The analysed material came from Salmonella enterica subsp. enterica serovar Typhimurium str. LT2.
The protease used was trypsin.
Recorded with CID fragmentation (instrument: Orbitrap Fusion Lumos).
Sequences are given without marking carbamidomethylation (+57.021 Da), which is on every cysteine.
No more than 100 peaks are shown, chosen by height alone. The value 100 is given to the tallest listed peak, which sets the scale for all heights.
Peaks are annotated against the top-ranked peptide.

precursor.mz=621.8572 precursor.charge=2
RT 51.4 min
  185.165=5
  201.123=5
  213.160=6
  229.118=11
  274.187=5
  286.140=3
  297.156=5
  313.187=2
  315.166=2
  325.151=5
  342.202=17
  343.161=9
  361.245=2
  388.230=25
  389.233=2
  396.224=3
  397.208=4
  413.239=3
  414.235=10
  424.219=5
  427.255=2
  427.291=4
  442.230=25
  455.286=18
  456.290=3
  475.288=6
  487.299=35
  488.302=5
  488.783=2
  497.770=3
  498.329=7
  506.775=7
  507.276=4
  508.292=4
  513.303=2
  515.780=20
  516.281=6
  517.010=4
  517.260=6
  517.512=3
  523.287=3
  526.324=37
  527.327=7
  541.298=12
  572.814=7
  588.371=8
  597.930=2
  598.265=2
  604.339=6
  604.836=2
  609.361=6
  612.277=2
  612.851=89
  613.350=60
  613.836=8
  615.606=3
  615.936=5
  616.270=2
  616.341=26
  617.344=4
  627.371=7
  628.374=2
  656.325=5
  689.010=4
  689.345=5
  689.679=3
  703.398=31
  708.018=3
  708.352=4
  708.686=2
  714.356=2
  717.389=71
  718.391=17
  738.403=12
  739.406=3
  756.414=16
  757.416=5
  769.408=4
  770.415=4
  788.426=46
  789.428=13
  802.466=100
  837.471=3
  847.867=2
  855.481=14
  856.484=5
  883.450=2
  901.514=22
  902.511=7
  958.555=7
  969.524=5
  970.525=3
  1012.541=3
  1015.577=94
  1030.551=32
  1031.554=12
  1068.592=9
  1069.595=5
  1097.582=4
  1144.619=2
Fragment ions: 274.187 [y2 +VR] | 388.230 [y3 +N] | 487.299 [y4 +V] | 616.341 [y5 +E] | 717.389 [y6 +T] | 788.426 [y7 +A] | 901.514 [y8 +L] | 1030.551 [y9 +E] | 515.780 [y9 2+] | 213.160 [b2 +LV] | 342.202 [b3 +E] | 455.286 [b4 +L] | 526.324 [b5 +A] | 627.371 [b6 +T] | 756.414 [b7 +E] | 855.481 [b8 +V] | 969.524 [b9 +N] | 1068.592 [b10 +V] | 1012.541 [y9-H2O] | 506.775 [y9-H2O 2+] | 609.361 [b6-H2O] | 738.403 [b7-H2O] | 837.471 [b8-H2O] | 185.165 [a2] | 427.291 [a4] | 498.329 [a5] | 612.851 [p-H2O 2+] | 201.123 [VE-CO internal] | 229.118 [VE internal] | 313.187 [VNV internal] | 325.151 [EVN-H2O internal] | 343.161 [EVN internal] | 413.239 [VELA internal] | 442.230 [EVNV internal] | 389.233 [y3 isotope] | 456.290 [b4 isotope] | 488.302 [y4 isotope] | 507.276 [y9-H2O 2+ isotope] | 516.281 [y9 2+ isotope] | 527.327 [b5 isotope] | 613.350 [p-H2O 2+ isotope] | 617.344 [y5 isotope] | 628.374 [b6 isotope] | 718.391 [y6 isotope] | 739.406 [b7-H2O isotope] | 757.416 [b7 isotope] | 789.428 [y7 isotope] | 856.484 [b8 isotope] | 902.511 [y8 isotope] | 970.525 [b9 isotope] | 1031.554 [y9 isotope] | 1069.595 [b10 isotope]
Leading candidate: LVELATEVNVR
Conf.: very high
Close rivals: none close
PTMs: none; Chemical formula: C54H95N15O18; Theoretical neutral mass: 1241.6980 Da; Error: +1.5 ppm; Backbone bonds with an ion: 9 of 10; Precursor neutral mass: 1241.700 Da